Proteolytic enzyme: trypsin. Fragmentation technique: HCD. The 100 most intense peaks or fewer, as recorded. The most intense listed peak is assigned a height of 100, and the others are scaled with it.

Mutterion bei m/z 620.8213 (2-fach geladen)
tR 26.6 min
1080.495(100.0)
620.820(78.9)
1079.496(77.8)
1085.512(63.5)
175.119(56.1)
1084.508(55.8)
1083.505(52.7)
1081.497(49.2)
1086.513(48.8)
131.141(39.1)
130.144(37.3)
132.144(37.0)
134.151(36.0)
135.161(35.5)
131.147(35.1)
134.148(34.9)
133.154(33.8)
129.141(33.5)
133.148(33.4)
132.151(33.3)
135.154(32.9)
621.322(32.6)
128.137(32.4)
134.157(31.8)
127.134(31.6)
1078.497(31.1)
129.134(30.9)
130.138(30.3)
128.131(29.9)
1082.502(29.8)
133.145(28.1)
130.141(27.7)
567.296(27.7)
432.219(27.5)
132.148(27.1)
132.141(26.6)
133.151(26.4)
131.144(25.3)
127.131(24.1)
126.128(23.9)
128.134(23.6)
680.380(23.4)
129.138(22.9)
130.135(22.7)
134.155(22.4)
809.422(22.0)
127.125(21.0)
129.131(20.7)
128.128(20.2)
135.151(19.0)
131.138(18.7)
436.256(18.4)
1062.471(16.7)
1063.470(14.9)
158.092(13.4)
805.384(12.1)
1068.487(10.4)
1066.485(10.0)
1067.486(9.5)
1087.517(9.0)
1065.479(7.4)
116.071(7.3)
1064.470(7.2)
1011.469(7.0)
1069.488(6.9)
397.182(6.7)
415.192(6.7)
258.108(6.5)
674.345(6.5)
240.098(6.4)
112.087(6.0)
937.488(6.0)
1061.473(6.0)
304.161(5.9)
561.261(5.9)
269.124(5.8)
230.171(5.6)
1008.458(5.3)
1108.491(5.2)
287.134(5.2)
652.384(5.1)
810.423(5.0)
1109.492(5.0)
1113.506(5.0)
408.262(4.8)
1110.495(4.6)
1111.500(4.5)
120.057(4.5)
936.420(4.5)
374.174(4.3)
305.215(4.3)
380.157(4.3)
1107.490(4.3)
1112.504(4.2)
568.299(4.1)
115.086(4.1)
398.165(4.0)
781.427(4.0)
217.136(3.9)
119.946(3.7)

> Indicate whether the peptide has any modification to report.
Yes. On the peptide: a TMTpro tag on the N-terminus.

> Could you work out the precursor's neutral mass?
The m/z less the proton mass (1.00728), all multiplied by 2, is 1239.628 Da.

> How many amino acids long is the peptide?
Residues: 7.

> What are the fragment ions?
y1 (175.119); y2 (304.161); y3 (432.219); y4 (561.261); y5 (674.345); y6 (805.384); b1 (436.256); b2 (567.296); b3 (680.380); b4 (809.422); b5 (937.488); y1-NH3 (158.092); y2-NH3 (287.134); y3-NH3 (415.192); a1 (408.262); a3 (652.384); a4 (781.427); parent²⁺ (620.820); MLE internal (374.174); imm(R-NH3) (112.087); cleaved tag (305.215); reporter (126.128); reporter (127.125); reporter (127.131); reporter (127.134); reporter (128.128); reporter (128.131); reporter (128.134); reporter (128.137); reporter (129.131); reporter (129.134); reporter (129.138); reporter (129.141); reporter (130.135); reporter (130.138); reporter (130.141); reporter (130.144); reporter (131.138); reporter (131.141); reporter (131.144); reporter (131.147); reporter (132.141); reporter (132.144); reporter (132.148); reporter (132.151); reporter (133.145); reporter (133.148); reporter (133.151); reporter (133.154); reporter (134.148); reporter (134.151); reporter (134.155); reporter (134.157); reporter (135.151); reporter (135.154); reporter (135.161); b2 iso1 (568.299); parent²⁺ iso1 (621.322); b4 iso1 (810.423)

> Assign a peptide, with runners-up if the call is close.
  [TMTpro]-MMLEQER	0.99